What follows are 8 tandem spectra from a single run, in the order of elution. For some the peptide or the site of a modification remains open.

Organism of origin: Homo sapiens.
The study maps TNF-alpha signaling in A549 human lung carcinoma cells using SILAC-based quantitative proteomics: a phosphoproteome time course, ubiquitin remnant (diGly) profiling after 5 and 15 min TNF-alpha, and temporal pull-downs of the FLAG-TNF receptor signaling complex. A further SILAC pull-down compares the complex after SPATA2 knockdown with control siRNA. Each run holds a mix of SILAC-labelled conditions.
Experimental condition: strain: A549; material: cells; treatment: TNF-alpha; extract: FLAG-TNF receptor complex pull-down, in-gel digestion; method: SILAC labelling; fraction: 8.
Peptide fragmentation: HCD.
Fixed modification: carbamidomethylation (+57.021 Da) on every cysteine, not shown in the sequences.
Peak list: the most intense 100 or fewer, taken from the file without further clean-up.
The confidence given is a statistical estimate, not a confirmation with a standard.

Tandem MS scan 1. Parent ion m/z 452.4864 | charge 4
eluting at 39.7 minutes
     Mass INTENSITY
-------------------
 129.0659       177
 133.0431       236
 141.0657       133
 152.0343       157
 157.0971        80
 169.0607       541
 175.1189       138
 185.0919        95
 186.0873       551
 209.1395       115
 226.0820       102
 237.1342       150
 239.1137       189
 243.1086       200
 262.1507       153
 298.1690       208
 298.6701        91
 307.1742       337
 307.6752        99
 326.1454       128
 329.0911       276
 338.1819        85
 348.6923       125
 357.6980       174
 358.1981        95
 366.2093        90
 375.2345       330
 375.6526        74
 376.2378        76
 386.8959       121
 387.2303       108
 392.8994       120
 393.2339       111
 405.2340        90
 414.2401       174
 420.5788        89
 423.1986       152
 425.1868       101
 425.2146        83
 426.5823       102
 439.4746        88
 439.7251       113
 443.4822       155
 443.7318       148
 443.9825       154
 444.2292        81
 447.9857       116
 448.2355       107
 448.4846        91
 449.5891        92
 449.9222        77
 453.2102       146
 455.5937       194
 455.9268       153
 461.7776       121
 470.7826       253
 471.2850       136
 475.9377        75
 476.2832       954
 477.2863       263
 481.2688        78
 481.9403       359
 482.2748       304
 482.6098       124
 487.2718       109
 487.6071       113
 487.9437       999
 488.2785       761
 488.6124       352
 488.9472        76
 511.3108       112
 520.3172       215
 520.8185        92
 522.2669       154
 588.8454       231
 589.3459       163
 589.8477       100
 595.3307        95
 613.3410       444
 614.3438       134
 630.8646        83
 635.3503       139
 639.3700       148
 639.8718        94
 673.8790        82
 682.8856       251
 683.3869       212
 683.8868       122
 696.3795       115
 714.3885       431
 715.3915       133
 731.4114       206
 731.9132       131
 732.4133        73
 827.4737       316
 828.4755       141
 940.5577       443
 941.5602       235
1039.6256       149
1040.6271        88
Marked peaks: immonium C(cam) = 133.0431, int. PS-CO = 157.0971, b2-NH3 = 169.0607, y1 = 175.1189, int. PS = 185.0919, b2 = 186.0873, int. HV-CO = 209.1395, int. HV = 237.1342, int. TH = 239.1137, y2 = 262.1507, y5-H2O 2+ = 298.1690, y5-H2O 2+ isotope = 298.6701, y5 2+ = 307.1742, y5 2+ isotope = 307.6752, int. STH = 326.1454, b3-NH3 = 329.0911, int. THV = 338.1819, y6-H2O 2+ = 348.6923, y6 2+ = 357.6980, y6 2+ isotope = 358.1981, y13 4+ = 366.2093, y3 = 375.2345, b7-H2O 2+ = 375.6526, y3 isotope = 376.2378, y10 3+ = 392.8994, y10 3+ isotope = 393.2339, y7-H2O 2+ = 405.2340, y7 2+ = 414.2401, int. PSTH = 423.1986, b8-H2O 2+ = 425.1868, int. STHV = 425.2146, y11 3+ = 426.5823, precursor-H2O 4+ = 447.9857, precursor-NH3 4+ = 448.2355, precursor-NH3 4+ isotope = 448.4846, y12 3+ = 455.5937, y12 3+ isotope = 455.9268, y8-H2O 2+ = 461.7776, y8 2+ = 470.7826, y8 2+ isotope = 471.2850, y4 = 476.2832, y4 isotope = 477.2863, y13 3+ = 487.9437, y13 3+ isotope = 488.2785, y13 3+ 2nd isotope = 488.6124, y13 3+ 3rd isotope = 488.9472, y9-H2O 2+ = 511.3108, y9 2+ = 520.3172, y9 2+ isotope = 520.8185, int. PSTHV = 522.2669, y10 2+ = 588.8454, y10 2+ isotope = 589.3459, y10 2+ 2nd isotope = 589.8477, y5-H2O = 595.3307, y5 = 613.3410, y5 isotope = 614.3438, int. PSTHVL = 635.3503, y11 2+ = 639.3700, y11 2+ isotope = 639.8718, y12-H2O 2+ = 673.8790, y12 2+ = 682.8856, y12 2+ isotope = 683.3869, y12 2+ 2nd isotope = 683.8868, y6-H2O = 696.3795, y6 = 714.3885, y6 isotope = 715.3915, y13 2+ = 731.4114, y13 2+ isotope = 731.9132, y13 2+ 2nd isotope = 732.4133, y7 = 827.4737, y7 isotope = 828.4755, y8 = 940.5577, y8 isotope = 941.5602, y9 = 1039.6256, y9 isotope = 1040.6271
Peptide matches:
#1 QGCPSTHVLLTHTISR (confidence 99%)
Explained intensity: 82%
Taxon: Homo sapiens

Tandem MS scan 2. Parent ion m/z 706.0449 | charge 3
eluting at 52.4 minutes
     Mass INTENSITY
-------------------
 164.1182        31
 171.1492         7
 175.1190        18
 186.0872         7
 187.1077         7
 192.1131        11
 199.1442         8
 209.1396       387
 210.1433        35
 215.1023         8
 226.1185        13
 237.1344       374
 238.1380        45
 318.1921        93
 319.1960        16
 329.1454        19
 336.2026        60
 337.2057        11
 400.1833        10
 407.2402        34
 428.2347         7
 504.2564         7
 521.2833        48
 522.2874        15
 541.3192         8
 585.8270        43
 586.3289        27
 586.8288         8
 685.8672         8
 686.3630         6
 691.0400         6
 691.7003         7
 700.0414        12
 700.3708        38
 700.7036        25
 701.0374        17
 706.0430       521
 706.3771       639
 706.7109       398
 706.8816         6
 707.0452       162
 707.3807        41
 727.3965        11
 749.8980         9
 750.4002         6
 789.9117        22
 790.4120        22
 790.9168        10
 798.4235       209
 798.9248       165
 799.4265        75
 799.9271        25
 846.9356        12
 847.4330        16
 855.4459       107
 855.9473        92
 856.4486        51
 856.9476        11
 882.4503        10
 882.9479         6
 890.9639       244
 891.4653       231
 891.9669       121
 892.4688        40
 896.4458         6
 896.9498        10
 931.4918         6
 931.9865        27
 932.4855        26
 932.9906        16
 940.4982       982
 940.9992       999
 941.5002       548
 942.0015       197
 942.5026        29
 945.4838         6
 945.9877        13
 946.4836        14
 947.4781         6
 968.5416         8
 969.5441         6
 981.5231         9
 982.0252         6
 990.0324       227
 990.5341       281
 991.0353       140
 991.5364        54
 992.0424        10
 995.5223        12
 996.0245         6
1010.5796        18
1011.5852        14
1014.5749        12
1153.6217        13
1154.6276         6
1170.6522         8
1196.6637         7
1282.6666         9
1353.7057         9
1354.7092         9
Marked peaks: int. VV-CO = 171.1492, y1 = 175.1190, int. AN = 186.0872, int. VV = 199.1442, a2 = 209.1396, a2 isotope = 210.1433, int. PQ = 226.1185, b2 = 237.1344, b2 isotope = 238.1380, b3-H2O = 318.1921, b3-H2O isotope = 319.1960, int. QAE = 329.1454, b3 = 336.2026, b3 isotope = 337.2057, b4 = 407.2402, y3-NH3 = 428.2347, b5-NH3 = 504.2564, b5 = 521.2833, b5 isotope = 522.2874, y4-NH3 = 541.3192, y9 2+ = 585.8270, y9 2+ isotope = 586.3289, y9 2+ 2nd isotope = 586.8288, y11 2+ = 685.8672, y11 2+ isotope = 686.3630, precursor-H2O 3+ = 700.0414, precursor-NH3 3+ = 700.3708, precursor-NH3 3+ isotope = 700.7036, precursor-NH3 3+ 2nd isotope = 701.0374, precursor 3+ = 706.0430, precursor 3+ isotope = 706.3771, precursor 3+ 2nd isotope = 706.7109, precursor 3+ 3rd isotope = 707.0452, y5-NH3 = 727.3965, y12 2+ = 749.8980, y12 2+ isotope = 750.4002, y13-NH3 2+ = 789.9117, y13-NH3 2+ isotope = 790.4120, y13-NH3 2+ 2nd isotope = 790.9168, y13 2+ = 798.4235, y13 2+ isotope = 798.9248, y13 2+ 2nd isotope = 799.4265, y13 2+ 3rd isotope = 799.9271, y14-NH3 2+ = 846.9356, y14-NH3 2+ isotope = 847.4330, y14 2+ = 855.4459, y14 2+ isotope = 855.9473, y14 2+ 2nd isotope = 856.4486, y14 2+ 3rd isotope = 856.9476, y15-NH3 2+ = 882.4503, y15-NH3 2+ isotope = 882.9479, y15 2+ = 890.9639, y15 2+ isotope = 891.4653, y15 2+ 2nd isotope = 891.9669, y15 2+ 3rd isotope = 892.4688, y16-H2O 2+ = 931.4918, y16-NH3 2+ = 931.9865, y16-NH3 2+ isotope = 932.4855, y16-NH3 2+ 2nd isotope = 932.9906, y16 2+ = 940.4982, y16 2+ isotope = 940.9992, y16 2+ 2nd isotope = 941.5002, y16 2+ 3rd isotope = 942.0015, y7-NH3 = 968.5416, y7-NH3 isotope = 969.5441, y17-NH3 2+ = 981.5231, y17-NH3 2+ isotope = 982.0252, y17 2+ = 990.0324, y17 2+ isotope = 990.5341, y17 2+ 2nd isotope = 991.0353, y17 2+ 3rd isotope = 991.5364, y9-NH3 = 1153.6217, y9-NH3 isotope = 1154.6276, y9 = 1170.6522, y10-NH3 = 1282.6666, y11-NH3 = 1353.7057, y11-NH3 isotope = 1354.7092
Peptide matches:
#1 HVVANPQAEGQLQWLNRR (confidence 90%)
Explained intensity: 97%
Taxon: Homo sapiens

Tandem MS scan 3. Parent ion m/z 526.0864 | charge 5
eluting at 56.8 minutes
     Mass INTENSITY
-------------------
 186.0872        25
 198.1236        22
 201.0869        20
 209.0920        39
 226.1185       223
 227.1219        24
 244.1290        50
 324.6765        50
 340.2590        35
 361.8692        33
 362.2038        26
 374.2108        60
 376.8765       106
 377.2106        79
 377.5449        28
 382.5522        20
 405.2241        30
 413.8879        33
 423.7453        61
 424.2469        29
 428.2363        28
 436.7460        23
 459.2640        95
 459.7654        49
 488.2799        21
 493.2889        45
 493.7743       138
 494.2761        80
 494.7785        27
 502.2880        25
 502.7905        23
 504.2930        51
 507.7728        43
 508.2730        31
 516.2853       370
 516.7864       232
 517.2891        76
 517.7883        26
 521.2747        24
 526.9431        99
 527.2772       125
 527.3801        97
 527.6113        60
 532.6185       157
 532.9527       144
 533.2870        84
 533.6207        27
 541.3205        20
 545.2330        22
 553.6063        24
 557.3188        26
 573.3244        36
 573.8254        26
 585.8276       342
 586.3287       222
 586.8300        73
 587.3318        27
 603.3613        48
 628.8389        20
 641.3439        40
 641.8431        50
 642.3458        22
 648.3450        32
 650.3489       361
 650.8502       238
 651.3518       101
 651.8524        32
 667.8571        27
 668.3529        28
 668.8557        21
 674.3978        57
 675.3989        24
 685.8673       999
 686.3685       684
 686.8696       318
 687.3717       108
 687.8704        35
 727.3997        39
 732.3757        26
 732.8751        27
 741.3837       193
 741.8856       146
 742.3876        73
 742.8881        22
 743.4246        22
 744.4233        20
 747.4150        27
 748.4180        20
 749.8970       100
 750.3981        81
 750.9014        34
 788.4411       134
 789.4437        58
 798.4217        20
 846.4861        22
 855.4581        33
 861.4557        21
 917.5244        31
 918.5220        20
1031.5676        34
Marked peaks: int. AN = 186.0872, int. AE = 201.0869, b2-H2O = 226.1185, b2-H2O isotope = 227.1219, b2 = 244.1290, b6 2+ = 324.6765, b7 2+ = 374.2108, b11 3+ = 376.8765, b11 3+ isotope = 377.2106, b11 3+ 2nd isotope = 377.5449, int. PVAH = 405.2241, b8 2+ = 423.7453, b8 2+ isotope = 424.2469, y3-NH3 = 428.2363, y6 2+ = 436.7460, b9 2+ = 459.2640, b9 2+ isotope = 459.7654, y7 2+ = 493.2889, int. PVAHV = 504.2930, b10-NH3 2+ = 507.7728, b10-NH3 2+ isotope = 508.2730, b10 2+ = 516.2853, b10 2+ isotope = 516.7864, b10 2+ 2nd isotope = 517.2891, b10 2+ 3rd isotope = 517.7883, y13 3+ = 532.6185, y13 3+ isotope = 532.9527, y13 3+ 2nd isotope = 533.2870, y13 3+ 3rd isotope = 533.6207, y4-NH3 = 541.3205, y8 2+ = 557.3188, y9 2+ = 585.8276, y9 2+ isotope = 586.3287, y9 2+ 2nd isotope = 586.8300, y9 2+ 3rd isotope = 587.3318, int. PVAHVV = 603.3613, b12 2+ = 628.8389, y10-H2O 2+ = 641.3439, y10-H2O 2+ isotope = 641.8431, y10-H2O 2+ 2nd isotope = 642.3458, b6 = 648.3450, y10 2+ = 650.3489, y10 2+ isotope = 650.8502, y10 2+ 2nd isotope = 651.3518, y10 2+ 3rd isotope = 651.8524, y11 2+ = 685.8673, y11 2+ isotope = 686.3685, y11 2+ 2nd isotope = 686.8696, y11 2+ 3rd isotope = 687.3717, y5-NH3 = 727.3997, y12-NH3 2+ = 741.3837, y12-NH3 2+ isotope = 741.8856, y12-NH3 2+ 2nd isotope = 742.3876, y12-NH3 2+ 3rd isotope = 742.8881, b7 = 747.4150, b7 isotope = 748.4180, y12 2+ = 749.8970, y12 2+ isotope = 750.3981, y12 2+ 2nd isotope = 750.9014, y13 2+ = 798.4217, b8 = 846.4861, b9 = 917.5244, b9 isotope = 918.5220, b10 = 1031.5676
Peptide matches:
#1 DKPVAHVVANPQAEGQLQWLNRR (confidence 99%)
Explained intensity: 81%
Taxon: Homo sapiens

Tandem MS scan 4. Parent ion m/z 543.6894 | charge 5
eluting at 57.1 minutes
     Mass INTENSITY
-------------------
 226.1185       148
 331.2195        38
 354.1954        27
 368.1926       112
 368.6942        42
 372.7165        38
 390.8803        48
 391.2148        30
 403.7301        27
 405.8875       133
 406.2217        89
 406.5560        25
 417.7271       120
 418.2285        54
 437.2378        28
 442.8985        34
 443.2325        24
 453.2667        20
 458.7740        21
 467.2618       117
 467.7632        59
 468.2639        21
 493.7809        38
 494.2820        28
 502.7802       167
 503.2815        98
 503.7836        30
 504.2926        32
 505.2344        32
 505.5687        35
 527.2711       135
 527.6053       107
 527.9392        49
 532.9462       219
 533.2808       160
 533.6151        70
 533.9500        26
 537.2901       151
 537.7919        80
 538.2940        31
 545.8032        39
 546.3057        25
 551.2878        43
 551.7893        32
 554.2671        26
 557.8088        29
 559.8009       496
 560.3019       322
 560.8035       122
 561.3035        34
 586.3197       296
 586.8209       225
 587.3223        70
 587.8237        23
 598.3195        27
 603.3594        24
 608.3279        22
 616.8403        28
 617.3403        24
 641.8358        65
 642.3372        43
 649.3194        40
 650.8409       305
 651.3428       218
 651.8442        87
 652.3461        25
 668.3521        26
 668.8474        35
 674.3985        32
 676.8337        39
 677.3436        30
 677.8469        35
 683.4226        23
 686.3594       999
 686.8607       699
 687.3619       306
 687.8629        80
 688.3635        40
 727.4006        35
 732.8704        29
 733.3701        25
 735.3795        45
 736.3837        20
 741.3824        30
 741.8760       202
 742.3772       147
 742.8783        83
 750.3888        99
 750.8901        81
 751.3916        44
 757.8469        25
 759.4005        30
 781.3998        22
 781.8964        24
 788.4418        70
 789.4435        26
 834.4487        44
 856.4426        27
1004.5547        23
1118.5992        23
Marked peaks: int. PQ = 226.1185, y2 = 331.2195, b7 2+ = 368.1926, b7 2+ isotope = 368.6942, y5 2+ = 372.7165, b12 3+ = 405.8875, b12 3+ isotope = 406.2217, b12 3+ 2nd isotope = 406.5560, b8 2+ = 417.7271, b8 2+ isotope = 418.2285, y6 2+ = 437.2378, b9 2+ = 467.2618, b9 2+ isotope = 467.7632, b9 2+ 2nd isotope = 468.2639, y7 2+ = 493.7809, y7 2+ isotope = 494.2820, b10 2+ = 502.7802, b10 2+ isotope = 503.2815, b10 2+ 2nd isotope = 503.7836, int. PVAHV = 504.2926, y13 3+ = 532.9462, y13 3+ isotope = 533.2808, y13 3+ 2nd isotope = 533.6151, y13 3+ 3rd isotope = 533.9500, b11-NH3 2+ = 551.2878, b11-NH3 2+ isotope = 551.7893, y8 2+ = 557.8088, b11 2+ = 559.8009, b11 2+ isotope = 560.3019, b11 2+ 2nd isotope = 560.8035, b11 2+ 3rd isotope = 561.3035, y9 2+ = 586.3197, y9 2+ isotope = 586.8209, y9 2+ 2nd isotope = 587.3223, y9 2+ 3rd isotope = 587.8237, b6 = 598.3195, int. PVAHVV = 603.3594, b12 2+ = 608.3279, y10-H2O 2+ = 641.8358, y10-H2O 2+ isotope = 642.3372, y10 2+ = 650.8409, y10 2+ isotope = 651.3428, y10 2+ 2nd isotope = 651.8442, y10 2+ 3rd isotope = 652.3461, y11-NH3 2+ = 677.8469, y11 2+ = 686.3594, y11 2+ isotope = 686.8607, y11 2+ 2nd isotope = 687.3619, y11 2+ 3rd isotope = 687.8629, y5-NH3 = 727.4006, b7 = 735.3795, b7 isotope = 736.3837, y12-H2O 2+ = 741.3824, y12-NH3 2+ = 741.8760, y12-NH3 2+ isotope = 742.3772, y12-NH3 2+ 2nd isotope = 742.8783, y12 2+ = 750.3888, y12 2+ isotope = 750.8901, y12 2+ 2nd isotope = 751.3916, b8 = 834.4487, y6-NH3 = 856.4426, b10 = 1004.5547, b11 = 1118.5992
Peptide matches:
#1 SDKPVAHVVANPQAEGQLQ[+0.9840]WLNRR (confidence 95%)
Explained intensity: 83%
Taxon: Homo sapiens

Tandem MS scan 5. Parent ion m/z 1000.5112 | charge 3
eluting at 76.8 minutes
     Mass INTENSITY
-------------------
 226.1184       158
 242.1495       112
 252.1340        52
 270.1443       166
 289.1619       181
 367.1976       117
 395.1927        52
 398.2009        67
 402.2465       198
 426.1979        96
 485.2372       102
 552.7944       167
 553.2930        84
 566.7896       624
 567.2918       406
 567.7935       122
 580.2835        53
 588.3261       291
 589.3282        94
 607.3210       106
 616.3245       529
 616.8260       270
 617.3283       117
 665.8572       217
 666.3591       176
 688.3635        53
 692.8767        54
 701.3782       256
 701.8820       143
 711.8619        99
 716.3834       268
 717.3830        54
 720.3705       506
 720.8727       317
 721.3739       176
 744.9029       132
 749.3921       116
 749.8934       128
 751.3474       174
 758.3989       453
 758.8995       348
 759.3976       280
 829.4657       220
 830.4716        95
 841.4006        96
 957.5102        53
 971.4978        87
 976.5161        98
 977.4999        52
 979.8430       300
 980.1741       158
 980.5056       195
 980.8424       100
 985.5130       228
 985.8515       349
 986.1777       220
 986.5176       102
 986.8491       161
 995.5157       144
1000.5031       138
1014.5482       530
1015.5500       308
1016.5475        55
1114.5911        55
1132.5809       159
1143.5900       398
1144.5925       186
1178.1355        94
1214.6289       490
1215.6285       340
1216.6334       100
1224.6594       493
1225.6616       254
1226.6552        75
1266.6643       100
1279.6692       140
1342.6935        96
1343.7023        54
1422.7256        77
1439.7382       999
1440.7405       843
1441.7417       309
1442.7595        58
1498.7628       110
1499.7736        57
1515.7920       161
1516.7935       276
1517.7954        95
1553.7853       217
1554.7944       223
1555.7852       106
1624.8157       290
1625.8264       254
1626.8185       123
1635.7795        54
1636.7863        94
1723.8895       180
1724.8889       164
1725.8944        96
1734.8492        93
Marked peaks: int. PQ = 226.1184, int. QL = 242.1495, y2 = 289.1619, y3 = 402.2465, int. PQAE = 426.1979, y4 = 588.3261, y4 isotope = 589.3282, y12-NH3 2+ = 711.8619, y5 = 716.3834, y5 isotope = 717.3830, y12 2+ = 720.3705, y12 2+ isotope = 720.8727, y12 2+ 2nd isotope = 721.3739, y6 = 829.4657, y6 isotope = 830.4716, y17-H2O 2+ = 971.4978, y8 = 1014.5482, y8 isotope = 1015.5500, y8 2nd isotope = 1016.5475, y9 = 1143.5900, y9 isotope = 1144.5925, y21 2+ = 1178.1355, y10 = 1214.6289, y10 isotope = 1215.6285, y10 2nd isotope = 1216.6334, y11 = 1342.6935, y11 isotope = 1343.7023, y12-NH3 = 1422.7256, y12 = 1439.7382, y12 isotope = 1440.7405, y12 2nd isotope = 1441.7417, y13 = 1553.7853, y13 isotope = 1554.7944, y13 2nd isotope = 1555.7852, y14 = 1624.8157, y14 isotope = 1625.8264, y14 2nd isotope = 1626.8185, y15 = 1723.8895, y15 isotope = 1724.8889, y15 2nd isotope = 1725.8944
Peptide matches:
#1 SRTPSDKPVAHVVANPQAEGQLQWLNR picked at isotope +1 (confidence 50%)
#2 SR[+0.9840]TPSDKPVAHVVANPQAEGQLQWLNR (confidence 40%)
Taxon: Homo sapiens

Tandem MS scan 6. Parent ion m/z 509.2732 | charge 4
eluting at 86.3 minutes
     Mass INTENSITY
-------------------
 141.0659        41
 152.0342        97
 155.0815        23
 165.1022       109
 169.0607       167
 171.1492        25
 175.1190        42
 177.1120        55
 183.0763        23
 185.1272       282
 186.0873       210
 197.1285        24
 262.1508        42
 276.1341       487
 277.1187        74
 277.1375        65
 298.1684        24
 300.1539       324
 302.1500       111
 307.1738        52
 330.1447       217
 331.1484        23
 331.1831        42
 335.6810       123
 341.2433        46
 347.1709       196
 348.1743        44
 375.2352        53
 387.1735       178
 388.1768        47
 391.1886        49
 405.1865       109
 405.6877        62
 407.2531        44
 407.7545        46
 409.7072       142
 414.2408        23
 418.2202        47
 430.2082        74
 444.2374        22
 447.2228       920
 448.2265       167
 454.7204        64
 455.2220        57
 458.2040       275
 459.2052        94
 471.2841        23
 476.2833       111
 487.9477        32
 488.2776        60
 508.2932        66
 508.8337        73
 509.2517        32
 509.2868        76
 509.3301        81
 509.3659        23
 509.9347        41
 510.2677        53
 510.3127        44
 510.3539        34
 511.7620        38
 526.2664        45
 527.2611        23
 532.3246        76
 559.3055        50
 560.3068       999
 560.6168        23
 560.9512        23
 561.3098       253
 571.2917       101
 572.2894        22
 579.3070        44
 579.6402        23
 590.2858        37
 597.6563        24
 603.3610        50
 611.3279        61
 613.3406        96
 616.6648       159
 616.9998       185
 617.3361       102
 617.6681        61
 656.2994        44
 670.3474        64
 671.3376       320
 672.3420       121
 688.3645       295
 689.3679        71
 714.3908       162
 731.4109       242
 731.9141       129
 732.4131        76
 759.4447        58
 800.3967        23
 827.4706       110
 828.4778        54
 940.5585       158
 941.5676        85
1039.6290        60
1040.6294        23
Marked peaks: y1 = 175.1190, y2 = 262.1508, y5-H2O 2+ = 298.1684, y5 2+ = 307.1738, y3 = 375.2352, y7 2+ = 414.2408, y4 = 476.2833, y13 3+ = 487.9477, y5 = 613.3406, y6 = 714.3908, y13 2+ = 731.4109, y13 2+ isotope = 731.9141, y13 2+ 2nd isotope = 732.4131, y7 = 827.4706, y7 isotope = 828.4778, y8 = 940.5585, y8 isotope = 941.5676, y9 = 1039.6290, y9 isotope = 1040.6294
Peptide matches:
#1 [+42.0106]-KGQGCPSTHVLLTHTISR (confidence 85%)
#2 K[+42.0106]GQGCPSTHVLLTHTISR (confidence 5%)
Positional isomers that this scan does not fully resolve.
Explained intensity: 15%
Taxon: Homo sapiens

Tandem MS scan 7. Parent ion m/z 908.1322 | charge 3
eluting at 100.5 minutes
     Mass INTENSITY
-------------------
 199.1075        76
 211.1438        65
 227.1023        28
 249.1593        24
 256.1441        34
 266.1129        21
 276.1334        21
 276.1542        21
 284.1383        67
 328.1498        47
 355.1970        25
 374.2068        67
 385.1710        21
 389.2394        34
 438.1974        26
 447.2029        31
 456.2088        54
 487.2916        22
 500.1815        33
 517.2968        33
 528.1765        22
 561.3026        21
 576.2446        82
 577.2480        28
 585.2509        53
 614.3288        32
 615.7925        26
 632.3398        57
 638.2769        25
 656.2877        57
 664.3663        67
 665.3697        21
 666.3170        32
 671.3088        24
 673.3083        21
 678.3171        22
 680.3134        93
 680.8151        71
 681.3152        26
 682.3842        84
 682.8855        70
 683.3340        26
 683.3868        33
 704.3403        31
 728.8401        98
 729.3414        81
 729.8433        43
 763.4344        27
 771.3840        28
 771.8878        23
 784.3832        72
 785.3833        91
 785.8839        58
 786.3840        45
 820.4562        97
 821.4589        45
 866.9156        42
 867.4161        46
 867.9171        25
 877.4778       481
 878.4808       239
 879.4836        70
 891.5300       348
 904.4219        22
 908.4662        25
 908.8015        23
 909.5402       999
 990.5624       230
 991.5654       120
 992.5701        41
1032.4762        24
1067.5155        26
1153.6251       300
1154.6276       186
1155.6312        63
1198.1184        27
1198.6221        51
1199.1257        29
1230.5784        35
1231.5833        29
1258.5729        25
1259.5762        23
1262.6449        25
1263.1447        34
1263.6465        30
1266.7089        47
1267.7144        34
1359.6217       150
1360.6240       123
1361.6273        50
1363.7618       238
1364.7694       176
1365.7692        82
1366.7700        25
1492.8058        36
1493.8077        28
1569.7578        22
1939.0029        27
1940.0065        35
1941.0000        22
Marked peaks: b2 = 199.1075, int. PI = 211.1438, int. PE = 227.1023, int. PW-CO = 256.1441, int. FQ = 276.1334, y2 = 276.1542, int. PW = 284.1383, b3 = 328.1498, int. PIY = 374.2068, b4 = 385.1710, y3 = 389.2394, b5-H2O = 438.1974, int. PWY = 447.2029, b5 = 456.2088, int. PIYL = 487.2916, y4 = 517.2968, int. PWYE = 576.2446, int. PWYE isotope = 577.2480, b6 = 585.2509, b11 2+ = 615.7925, b7-H2O = 638.2769, b7 = 656.2877, y5 = 664.3663, y5 isotope = 665.3697, b12-H2O 2+ = 671.3088, b12 2+ = 680.3134, b12 2+ isotope = 680.8151, b12 2+ 2nd isotope = 681.3152, y12 2+ = 682.3842, y12 2+ isotope = 682.8855, y12 2+ 2nd isotope = 683.3868, b13 2+ = 728.8401, b13 2+ isotope = 729.3414, b13 2+ 2nd isotope = 729.8433, y6 = 763.4344, b8 = 784.3832, b14 2+ = 785.3833, b14 2+ isotope = 785.8839, int. PWYEPI = 786.3840, y7 = 820.4562, y7 isotope = 821.4589, b15 2+ = 866.9156, b15 2+ isotope = 867.4161, b15 2+ 2nd isotope = 867.9171, y8 = 877.4778, y8 isotope = 878.4808, y8 2nd isotope = 879.4836, y9 = 990.5624, y9 isotope = 991.5654, y9 2nd isotope = 992.5701, b10 = 1067.5155, y10 = 1153.6251, y10 isotope = 1154.6276, y10 2nd isotope = 1155.6312, y21 2+ = 1198.1184, y21 2+ isotope = 1198.6221, y21 2+ 2nd isotope = 1199.1257, b11 = 1230.5784, b11 isotope = 1231.5833, y22 2+ = 1262.6449, y22 2+ isotope = 1263.1447, y22 2+ 2nd isotope = 1263.6465, y11 = 1266.7089, y11 isotope = 1267.7144, b12 = 1359.6217, b12 isotope = 1360.6240, b12 2nd isotope = 1361.6273, y12 = 1363.7618, y12 isotope = 1364.7694, y12 2nd isotope = 1365.7692, y12 3rd isotope = 1366.7700, y13 = 1492.8058, y13 isotope = 1493.8077, b14 = 1569.7578, y16 = 1939.0029, y16 isotope = 1940.0065, y16 2nd isotope = 1941.0000
Peptide matches:
#1 TPEGAEAKPWYEPIYLGGVFQLEK (confidence 99%)
Explained intensity: 74%
Taxon: Homo sapiens

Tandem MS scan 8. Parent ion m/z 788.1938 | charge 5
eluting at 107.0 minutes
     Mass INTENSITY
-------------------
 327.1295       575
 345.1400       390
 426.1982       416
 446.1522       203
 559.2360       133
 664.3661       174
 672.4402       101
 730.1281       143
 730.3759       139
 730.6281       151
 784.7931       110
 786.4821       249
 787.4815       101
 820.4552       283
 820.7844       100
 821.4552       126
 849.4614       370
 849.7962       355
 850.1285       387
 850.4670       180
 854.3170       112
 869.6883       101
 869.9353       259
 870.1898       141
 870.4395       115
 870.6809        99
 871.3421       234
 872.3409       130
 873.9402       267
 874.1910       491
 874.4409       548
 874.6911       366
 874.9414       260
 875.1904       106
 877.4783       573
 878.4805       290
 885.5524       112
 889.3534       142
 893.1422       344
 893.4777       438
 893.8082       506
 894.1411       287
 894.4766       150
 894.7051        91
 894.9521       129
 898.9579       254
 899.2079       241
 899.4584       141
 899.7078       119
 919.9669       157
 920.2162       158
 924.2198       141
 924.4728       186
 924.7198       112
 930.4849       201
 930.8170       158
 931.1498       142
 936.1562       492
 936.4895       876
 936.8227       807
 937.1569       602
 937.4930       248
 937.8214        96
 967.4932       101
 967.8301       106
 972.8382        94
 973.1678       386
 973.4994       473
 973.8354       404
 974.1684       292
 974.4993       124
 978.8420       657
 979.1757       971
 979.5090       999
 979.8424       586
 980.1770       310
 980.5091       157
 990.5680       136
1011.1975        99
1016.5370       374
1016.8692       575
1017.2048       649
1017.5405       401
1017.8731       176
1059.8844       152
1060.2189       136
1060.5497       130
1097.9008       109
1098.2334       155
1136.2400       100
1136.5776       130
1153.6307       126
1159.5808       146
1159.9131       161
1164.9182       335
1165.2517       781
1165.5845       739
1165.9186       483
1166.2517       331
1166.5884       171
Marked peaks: b3-H2O = 327.1295, b3 = 345.1400, b4-H2O = 426.1982, int. SDNE = 446.1522, y6 = 672.4402, y7 = 786.4821, y7 isotope = 787.4815, y22 3+ = 820.4552, y22 3+ isotope = 820.7844, y23 3+ = 849.4614, y23 3+ isotope = 849.7962, y23 3+ 2nd isotope = 850.1285, y23 3+ 3rd isotope = 850.4670, b8-H2O = 871.3421, b8-H2O isotope = 872.3409, y8 = 885.5524, b8 = 889.3534, y24 3+ = 893.1422, y24 3+ isotope = 893.4777, y24 3+ 2nd isotope = 893.8082, y24 3+ 3rd isotope = 894.1411, y25 3+ = 936.1562, y25 3+ isotope = 936.4895, y25 3+ 2nd isotope = 936.8227, y25 3+ 3rd isotope = 937.1569, y26 3+ = 978.8420, y26 3+ isotope = 979.1757, y26 3+ 2nd isotope = 979.5090, y26 3+ 3rd isotope = 979.8424, y27 3+ = 1016.5370, y27 3+ isotope = 1016.8692, y27 3+ 2nd isotope = 1017.2048, y27 3+ 3rd isotope = 1017.5405, y31 3+ = 1164.9182, y31 3+ isotope = 1165.2517, y31 3+ 2nd isotope = 1165.5845, y31 3+ 3rd isotope = 1165.9186
Peptide matches:
#1 DQTVSDNELQEMSNQGSKYVNKEIQNAVNGVKQIK picked at isotope +1 (confidence 60%)
#2 DQTVSDNELQEMSNQGSKYVNKEIQ[+0.9840]NAVNGVKQIK (confidence 10%)
#3 DQTVSDNELQEMSNQGSKYVN[+0.9840]KEIQNAVNGVKQIK (confidence 10%)
#4 DQTVSDNELQEMSN[+0.9840]QGSKYVNKEIQNAVNGVKQIK (confidence 5%)
#5 another sequence or form (confidence 15%)